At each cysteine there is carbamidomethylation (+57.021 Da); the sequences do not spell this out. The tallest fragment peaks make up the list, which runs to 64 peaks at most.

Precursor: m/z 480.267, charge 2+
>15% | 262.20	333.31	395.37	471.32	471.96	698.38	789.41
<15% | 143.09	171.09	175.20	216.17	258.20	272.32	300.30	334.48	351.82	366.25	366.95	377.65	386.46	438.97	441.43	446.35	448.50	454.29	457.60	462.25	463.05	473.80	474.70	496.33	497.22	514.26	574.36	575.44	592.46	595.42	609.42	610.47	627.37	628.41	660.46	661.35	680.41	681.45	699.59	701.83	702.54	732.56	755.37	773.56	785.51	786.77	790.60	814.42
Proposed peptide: GLSQQLASR
Reliability: 99%
Calculated monoisotopic mass: 958.5196 Da
Intensity explained: 68%
Backbone bonds with an ion: 7 of 8
Measured neutral mass: 958.519 Da
Interpreted peaks: b2 171.09; y1 175.20; y2 262.20; y3 333.31; y7-18^2 or b4 386.46; y7^2 395.37; y4 446.35; prec-18^2 471.32; b5-17 497.22; b5 514.26; y5 574.36; y5 isotope 575.44; b6-18 609.42; b6-17 610.47; b6 627.37; b7-17 681.45; b7 698.38; y6 702.54; b8 785.51; y7 789.41; y7 isotope 790.60

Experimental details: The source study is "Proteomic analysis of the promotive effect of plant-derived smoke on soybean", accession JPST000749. The sample: organism: Glycine max (soybean). The proteins had been digested by trypsin. The experiment used LTQ Orbitrap as its mass spectrometer. Fragment m/z values are accurate only to about 0.5.